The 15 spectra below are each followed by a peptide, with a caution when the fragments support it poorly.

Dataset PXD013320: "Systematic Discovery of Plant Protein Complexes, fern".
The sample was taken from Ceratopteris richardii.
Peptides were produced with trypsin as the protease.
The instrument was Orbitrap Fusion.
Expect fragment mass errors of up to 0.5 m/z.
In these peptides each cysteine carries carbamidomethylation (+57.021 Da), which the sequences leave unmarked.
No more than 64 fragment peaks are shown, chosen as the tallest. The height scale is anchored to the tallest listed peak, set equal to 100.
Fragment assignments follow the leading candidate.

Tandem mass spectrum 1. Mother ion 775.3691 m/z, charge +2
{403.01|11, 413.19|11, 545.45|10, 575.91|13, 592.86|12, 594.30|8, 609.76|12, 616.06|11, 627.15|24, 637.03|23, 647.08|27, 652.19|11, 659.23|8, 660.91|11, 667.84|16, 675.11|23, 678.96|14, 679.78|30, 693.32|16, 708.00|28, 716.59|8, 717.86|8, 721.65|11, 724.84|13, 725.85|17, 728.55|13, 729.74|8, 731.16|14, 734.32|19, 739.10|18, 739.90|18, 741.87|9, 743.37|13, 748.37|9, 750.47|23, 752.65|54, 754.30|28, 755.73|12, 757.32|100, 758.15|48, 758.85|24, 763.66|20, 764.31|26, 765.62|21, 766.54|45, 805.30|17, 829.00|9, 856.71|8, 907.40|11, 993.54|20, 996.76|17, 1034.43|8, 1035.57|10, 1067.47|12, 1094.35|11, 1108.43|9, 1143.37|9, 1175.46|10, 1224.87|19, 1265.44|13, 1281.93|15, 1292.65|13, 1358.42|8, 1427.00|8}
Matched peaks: 993.54 -> y8; 1108.43 -> y9 +D; 1292.65 -> y11 +PS; 647.08 -> y11^2+; 1035.57 -> b9; 627.15 -> b6-NH3; 1358.42 -> b12-NH3; 766.54 -> precursor-H2O^2+
Matches:
#1 QEPSDSPM[+15.9949]FIINR [40%]
Neutral mass: 1548.724 Da

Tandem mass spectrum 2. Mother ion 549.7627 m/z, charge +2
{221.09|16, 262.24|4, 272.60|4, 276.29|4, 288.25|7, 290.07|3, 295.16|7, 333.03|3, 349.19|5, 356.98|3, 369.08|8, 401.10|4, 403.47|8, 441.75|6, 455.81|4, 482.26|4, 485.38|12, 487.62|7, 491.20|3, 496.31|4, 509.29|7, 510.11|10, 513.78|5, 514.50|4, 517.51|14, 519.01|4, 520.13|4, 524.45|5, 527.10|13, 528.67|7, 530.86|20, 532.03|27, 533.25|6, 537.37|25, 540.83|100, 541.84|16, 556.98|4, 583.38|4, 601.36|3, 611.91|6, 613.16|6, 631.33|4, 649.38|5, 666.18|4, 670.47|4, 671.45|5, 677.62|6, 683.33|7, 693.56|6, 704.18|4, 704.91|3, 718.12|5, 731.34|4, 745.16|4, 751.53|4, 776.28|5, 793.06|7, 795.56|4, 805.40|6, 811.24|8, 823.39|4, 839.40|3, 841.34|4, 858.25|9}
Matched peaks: nothing assigned
Matches: no reliable match
Neutral mass: 1097.511 Da

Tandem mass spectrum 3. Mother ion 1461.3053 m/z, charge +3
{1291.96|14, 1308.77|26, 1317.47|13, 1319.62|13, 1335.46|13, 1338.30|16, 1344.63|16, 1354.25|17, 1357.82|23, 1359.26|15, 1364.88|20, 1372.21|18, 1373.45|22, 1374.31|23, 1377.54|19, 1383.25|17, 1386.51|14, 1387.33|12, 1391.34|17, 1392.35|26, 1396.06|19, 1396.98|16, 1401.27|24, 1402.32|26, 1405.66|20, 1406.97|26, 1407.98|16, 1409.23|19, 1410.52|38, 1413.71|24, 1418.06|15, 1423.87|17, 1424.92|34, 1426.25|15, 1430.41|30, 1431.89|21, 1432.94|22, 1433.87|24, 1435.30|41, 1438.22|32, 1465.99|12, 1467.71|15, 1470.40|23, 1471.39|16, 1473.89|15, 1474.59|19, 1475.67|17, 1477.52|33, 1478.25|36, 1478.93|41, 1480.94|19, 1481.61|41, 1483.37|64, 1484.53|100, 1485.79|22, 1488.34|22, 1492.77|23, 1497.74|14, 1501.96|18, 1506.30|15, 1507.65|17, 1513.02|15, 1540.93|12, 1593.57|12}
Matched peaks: nothing assigned
Matches: no peptide assigned
Neutral mass: 4380.894 Da

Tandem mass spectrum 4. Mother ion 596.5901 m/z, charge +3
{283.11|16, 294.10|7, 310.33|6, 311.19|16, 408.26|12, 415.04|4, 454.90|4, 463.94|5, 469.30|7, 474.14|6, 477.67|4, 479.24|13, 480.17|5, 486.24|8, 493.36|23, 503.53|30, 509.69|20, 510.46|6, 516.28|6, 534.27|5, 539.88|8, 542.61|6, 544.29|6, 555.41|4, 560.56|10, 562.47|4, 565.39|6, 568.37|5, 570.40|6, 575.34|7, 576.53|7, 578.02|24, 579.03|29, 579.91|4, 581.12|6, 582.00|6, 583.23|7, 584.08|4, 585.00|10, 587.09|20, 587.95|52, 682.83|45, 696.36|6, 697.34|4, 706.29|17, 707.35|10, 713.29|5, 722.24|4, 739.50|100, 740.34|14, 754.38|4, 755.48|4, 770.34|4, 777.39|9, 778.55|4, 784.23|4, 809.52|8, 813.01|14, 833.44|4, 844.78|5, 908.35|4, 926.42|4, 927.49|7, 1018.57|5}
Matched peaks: 294.10 -> y2 +M[+15.9949]K; 509.69 -> y9^2+; 682.83 -> y12^2+ +CSV; 739.50 -> y13^2+ +I; 493.36 -> y13^3+; 813.01 -> y14^2+ +F; 311.19 -> b2 +YF; 770.34 -> b6; 283.11 -> a2
Matches:
#1 YFICSVPGHCSEGM[+15.9949]K [85%]
Calculated monoisotopic mass: 1786.7477 Da; Precursor mass error: +0.4 ppm; Protein's organism: Ceratopteris richardii; Neutral mass: 1786.748 Da; Order not fixed by the main ion series: C4-V6, P7-G13, M14-K15

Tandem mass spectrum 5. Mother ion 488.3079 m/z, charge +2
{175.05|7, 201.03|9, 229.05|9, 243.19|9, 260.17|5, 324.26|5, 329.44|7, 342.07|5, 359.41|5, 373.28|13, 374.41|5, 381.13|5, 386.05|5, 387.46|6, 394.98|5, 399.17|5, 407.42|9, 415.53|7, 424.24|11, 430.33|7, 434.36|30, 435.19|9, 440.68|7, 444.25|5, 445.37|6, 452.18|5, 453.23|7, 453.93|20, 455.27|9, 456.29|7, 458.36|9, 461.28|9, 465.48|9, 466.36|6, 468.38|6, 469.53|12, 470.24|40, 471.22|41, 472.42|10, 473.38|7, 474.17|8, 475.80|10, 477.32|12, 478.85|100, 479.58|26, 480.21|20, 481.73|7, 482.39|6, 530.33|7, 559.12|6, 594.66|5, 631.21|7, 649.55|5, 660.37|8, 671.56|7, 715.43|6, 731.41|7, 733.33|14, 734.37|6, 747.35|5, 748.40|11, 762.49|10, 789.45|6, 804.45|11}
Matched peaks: nothing assigned
Matches: unassigned
Neutral mass: 974.601 Da

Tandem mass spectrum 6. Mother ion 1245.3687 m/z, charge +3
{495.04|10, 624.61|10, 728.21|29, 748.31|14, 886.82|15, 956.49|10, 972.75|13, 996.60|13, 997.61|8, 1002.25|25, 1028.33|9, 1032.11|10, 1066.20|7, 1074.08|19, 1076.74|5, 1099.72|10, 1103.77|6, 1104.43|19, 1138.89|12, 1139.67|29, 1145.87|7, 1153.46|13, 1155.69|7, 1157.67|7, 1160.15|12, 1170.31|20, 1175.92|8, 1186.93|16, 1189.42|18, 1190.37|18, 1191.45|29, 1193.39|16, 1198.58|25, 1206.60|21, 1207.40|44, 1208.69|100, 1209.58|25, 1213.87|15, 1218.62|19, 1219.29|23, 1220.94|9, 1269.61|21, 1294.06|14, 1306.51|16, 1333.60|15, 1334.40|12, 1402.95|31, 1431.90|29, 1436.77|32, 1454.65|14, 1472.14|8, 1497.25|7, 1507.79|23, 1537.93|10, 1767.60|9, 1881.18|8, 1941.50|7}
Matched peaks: nothing assigned
Matches: not identified
Neutral mass: 3733.084 Da

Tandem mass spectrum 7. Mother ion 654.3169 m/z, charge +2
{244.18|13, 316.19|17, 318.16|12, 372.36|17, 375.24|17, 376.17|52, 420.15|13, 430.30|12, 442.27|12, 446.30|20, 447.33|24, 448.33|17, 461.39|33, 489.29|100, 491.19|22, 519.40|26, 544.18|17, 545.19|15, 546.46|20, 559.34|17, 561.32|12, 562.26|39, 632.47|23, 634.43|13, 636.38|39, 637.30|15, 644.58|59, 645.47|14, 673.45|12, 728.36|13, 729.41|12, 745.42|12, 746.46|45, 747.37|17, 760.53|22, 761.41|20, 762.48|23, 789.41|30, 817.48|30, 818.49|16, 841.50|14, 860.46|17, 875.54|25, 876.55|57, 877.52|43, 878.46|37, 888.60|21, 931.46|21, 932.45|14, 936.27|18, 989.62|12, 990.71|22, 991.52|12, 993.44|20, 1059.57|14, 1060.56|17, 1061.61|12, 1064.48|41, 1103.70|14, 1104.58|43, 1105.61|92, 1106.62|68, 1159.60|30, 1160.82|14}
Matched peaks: 489.29 -> y4; 546.46 -> y5 +G; 746.46 -> y7 +TV; 817.48 -> y8 +A; 989.62 -> y10 +AT; 491.19 -> b4; 562.26 -> b5 +A; 762.48 -> b7 +TV; 876.55 -> b9 +GG; 544.18 -> b5-H2O; 747.37 -> y7 13C; 818.49 -> y8 13C
Matches:
#1 [+42.0106]-M[+15.9949]EATATVGGREK [90%]
Calculated monoisotopic mass: 1306.6187 Da; Precursor mass error: +0.4 ppm; Protein's organism: Ceratopteris richardii; Neutral mass: 1306.619 Da; Order not fixed by the main ion series: M1-E2, A3-T4, T6-V7, R10-K12

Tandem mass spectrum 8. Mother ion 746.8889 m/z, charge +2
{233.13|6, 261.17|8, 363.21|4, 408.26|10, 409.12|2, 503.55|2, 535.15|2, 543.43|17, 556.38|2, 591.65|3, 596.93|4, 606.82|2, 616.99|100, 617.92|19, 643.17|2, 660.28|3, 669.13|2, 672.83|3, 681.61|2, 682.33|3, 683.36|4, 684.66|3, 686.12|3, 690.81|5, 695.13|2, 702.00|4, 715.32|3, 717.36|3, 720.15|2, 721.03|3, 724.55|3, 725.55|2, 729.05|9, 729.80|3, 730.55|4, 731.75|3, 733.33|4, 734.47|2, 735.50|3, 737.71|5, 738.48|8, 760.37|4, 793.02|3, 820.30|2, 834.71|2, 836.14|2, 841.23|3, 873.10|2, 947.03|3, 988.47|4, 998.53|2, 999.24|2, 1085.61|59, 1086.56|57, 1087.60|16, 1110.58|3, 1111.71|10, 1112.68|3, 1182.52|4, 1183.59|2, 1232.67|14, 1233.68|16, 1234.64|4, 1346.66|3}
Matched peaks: 760.37 -> y7; 988.47 -> y9 +DI; 1085.61 -> y10 +P; 543.43 -> y10^2+; 1232.67 -> y11 +F; 616.99 -> y11^2+; 261.17 -> b2 +IF; 408.26 -> b3 +F; 733.33 -> b6 +PDI; 1346.66 -> b12; 715.32 -> b6-H2O; 233.13 -> a2; 409.12 -> b3 13C; 734.47 -> b6 13C
Matches:
#1 IFFPDINEVEAAK [95%]
Calculated monoisotopic mass: 1491.7609 Da; Precursor mass error: +1.5 ppm; Protein's organism: Ceratopteris richardii; Neutral mass: 1491.763 Da; Order not fixed by the main ion series: I1-F2, D5-I6, N7-A12

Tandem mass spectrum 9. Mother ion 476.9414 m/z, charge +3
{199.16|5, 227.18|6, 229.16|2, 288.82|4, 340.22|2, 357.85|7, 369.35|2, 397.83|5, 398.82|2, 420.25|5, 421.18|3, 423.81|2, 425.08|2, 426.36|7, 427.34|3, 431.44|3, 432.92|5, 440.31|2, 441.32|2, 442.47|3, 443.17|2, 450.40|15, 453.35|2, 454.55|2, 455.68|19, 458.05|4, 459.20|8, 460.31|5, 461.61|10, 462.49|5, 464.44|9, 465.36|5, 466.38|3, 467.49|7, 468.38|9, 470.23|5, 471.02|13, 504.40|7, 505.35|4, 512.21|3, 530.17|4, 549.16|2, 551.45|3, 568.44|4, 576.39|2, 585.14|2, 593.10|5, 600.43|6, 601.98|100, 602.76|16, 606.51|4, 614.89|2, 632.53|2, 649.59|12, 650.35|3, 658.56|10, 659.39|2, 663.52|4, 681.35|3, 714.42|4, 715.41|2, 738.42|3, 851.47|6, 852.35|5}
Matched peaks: 714.42 -> y6; 450.40 -> y8^2+ +GK; 601.98 -> y11^2+ +TSD; 658.56 -> y12^2+ +L; 227.18 -> b2 +LL; 530.17 -> b5 +TSD; 455.68 -> b9^2+; 649.59 -> y12-H2O^2+; 199.16 -> a2; 471.02 -> precursor-H2O^3+
Matches:
#1 LLTSDGKPPPYLK [85%]
Calculated monoisotopic mass: 1427.8024 Da; Precursor mass error: -0.0 ppm; Protein's organism: Ceratopteris richardii; Neutral mass: 1427.802 Da; Order not fixed by the main ion series: T3-D5, G6-K7, P10-K13

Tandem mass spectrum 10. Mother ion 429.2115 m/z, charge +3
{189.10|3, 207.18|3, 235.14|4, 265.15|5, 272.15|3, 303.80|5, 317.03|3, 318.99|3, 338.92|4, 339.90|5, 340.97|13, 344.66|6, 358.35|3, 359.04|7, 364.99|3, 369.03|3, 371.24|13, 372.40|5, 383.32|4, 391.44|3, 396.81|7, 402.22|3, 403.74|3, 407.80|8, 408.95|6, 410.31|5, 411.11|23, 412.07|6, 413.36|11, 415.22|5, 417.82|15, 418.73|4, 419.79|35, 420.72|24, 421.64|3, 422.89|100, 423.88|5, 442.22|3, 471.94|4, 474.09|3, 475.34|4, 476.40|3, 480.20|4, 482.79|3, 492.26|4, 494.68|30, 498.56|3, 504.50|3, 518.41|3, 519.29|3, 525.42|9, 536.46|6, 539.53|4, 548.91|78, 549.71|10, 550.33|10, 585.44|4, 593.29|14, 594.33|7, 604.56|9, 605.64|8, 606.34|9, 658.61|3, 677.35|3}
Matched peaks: nothing assigned
Matches: no reliable match
Neutral mass: 1284.613 Da

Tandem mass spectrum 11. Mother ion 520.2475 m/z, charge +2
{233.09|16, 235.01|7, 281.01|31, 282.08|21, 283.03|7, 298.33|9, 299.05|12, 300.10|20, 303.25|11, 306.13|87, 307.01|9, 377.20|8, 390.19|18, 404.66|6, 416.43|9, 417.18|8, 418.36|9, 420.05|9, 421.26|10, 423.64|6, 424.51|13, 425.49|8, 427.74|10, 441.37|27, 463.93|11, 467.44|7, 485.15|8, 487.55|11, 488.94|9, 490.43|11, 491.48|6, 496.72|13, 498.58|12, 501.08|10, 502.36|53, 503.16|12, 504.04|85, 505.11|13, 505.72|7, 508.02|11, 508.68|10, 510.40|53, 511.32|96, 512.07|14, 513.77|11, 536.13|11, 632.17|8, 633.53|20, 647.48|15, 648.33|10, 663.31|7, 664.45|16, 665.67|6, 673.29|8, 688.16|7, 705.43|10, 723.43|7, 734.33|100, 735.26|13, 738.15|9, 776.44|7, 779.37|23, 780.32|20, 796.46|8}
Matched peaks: 306.13 -> y2 +MR; 421.26 -> y3 +D; 536.13 -> y4 +D; 664.45 -> y5 +K; 779.37 -> y6 +D; 390.19 -> y6^2+; 463.93 -> y7^2+ +F; 734.33 -> b6; 233.09 -> a2; 511.32 -> precursor-H2O^2+; 735.26 -> b6 13C
Matches:
#1 LFDKDDMR [90%]
Calculated monoisotopic mass: 1038.4804 Da; Precursor mass error: +0.0 ppm; Neutral mass: 1038.480 Da; Order not fixed by the main ion series: M7-R8

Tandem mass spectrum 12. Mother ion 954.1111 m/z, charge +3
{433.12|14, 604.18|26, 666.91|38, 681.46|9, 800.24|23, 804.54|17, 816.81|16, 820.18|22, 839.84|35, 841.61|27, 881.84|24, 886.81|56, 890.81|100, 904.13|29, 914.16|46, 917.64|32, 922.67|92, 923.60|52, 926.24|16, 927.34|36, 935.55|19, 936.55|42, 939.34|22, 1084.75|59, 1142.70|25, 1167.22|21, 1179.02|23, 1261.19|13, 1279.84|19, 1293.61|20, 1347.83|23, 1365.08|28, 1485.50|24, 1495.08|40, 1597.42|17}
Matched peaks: nothing assigned
Matches: unidentified
Neutral mass: 2859.311 Da

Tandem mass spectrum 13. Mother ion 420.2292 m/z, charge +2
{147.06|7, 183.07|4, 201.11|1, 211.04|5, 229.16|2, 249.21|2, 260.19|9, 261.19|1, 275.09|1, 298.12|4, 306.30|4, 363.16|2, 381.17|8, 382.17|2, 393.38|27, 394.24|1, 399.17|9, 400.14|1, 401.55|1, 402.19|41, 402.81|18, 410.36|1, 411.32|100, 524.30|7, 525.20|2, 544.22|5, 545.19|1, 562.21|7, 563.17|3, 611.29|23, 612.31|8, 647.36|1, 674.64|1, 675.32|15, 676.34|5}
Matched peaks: 147.06 -> y1 +K; 524.30 -> y4 +ITY; 611.29 -> y5 +S; 306.30 -> y5^2+; 229.16 -> b2 +VE; 211.04 -> b2-H2O; 298.12 -> b3-H2O; 675.32 -> b6-H2O; 525.20 -> y4 13C; 612.31 -> y5 13C
Matches:
#1 VESITYK [60%]
Neutral mass: 838.444 Da

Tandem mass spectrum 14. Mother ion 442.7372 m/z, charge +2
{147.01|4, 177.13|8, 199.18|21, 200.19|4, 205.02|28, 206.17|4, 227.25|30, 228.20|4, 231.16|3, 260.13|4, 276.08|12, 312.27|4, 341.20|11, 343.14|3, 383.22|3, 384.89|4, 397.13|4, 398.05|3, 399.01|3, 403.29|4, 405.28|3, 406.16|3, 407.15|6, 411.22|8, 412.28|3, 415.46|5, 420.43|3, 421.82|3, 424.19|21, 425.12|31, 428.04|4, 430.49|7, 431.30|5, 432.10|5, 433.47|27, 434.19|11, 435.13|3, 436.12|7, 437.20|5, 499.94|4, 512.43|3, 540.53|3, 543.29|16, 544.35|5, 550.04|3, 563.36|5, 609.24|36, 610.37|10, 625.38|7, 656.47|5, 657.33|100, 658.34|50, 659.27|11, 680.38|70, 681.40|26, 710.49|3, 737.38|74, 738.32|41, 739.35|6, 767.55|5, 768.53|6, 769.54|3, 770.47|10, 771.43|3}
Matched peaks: 147.01 -> y1 +K; 260.13 -> y2 +I; 609.24 -> y4 +YW; 680.38 -> y5 +A; 737.38 -> y6 +G; 205.02 -> b2 +FG; 276.08 -> b3 +A; 625.38 -> b5 +YW; 177.13 -> a2; 433.47 -> precursor-H2O^2+; 610.37 -> y4 13C; 681.40 -> y5 13C
Matches:
#1 FGAYWIK [70%]
Neutral mass: 883.460 Da

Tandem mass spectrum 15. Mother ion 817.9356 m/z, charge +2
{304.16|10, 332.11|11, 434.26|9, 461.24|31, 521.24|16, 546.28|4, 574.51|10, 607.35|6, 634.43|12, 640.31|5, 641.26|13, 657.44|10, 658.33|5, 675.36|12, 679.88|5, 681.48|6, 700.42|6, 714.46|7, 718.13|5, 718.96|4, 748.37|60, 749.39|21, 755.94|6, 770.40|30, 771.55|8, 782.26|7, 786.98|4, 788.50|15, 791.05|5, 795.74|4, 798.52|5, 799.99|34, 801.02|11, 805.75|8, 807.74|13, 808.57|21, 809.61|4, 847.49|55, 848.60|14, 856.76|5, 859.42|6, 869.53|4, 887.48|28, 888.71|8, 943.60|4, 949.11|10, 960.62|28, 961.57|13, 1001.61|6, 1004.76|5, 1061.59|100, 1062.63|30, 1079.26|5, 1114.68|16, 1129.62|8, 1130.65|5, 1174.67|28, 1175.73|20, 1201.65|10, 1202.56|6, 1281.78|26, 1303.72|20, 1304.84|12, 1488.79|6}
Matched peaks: 634.43 -> y5; 1061.59 -> y9; 1174.67 -> y10 +L; 461.24 -> b4; 574.51 -> b5 +L; 1001.61 -> b9; 1129.62 -> b10 +Q; 1488.79 -> b13 +ETE; 546.28 -> a5; 1062.63 -> y9 13C; 1130.65 -> b10 13C; 1175.73 -> y10 13C
Matches:
#1 FAELLNLSLQETEK [75%]
Neutral mass: 1633.857 Da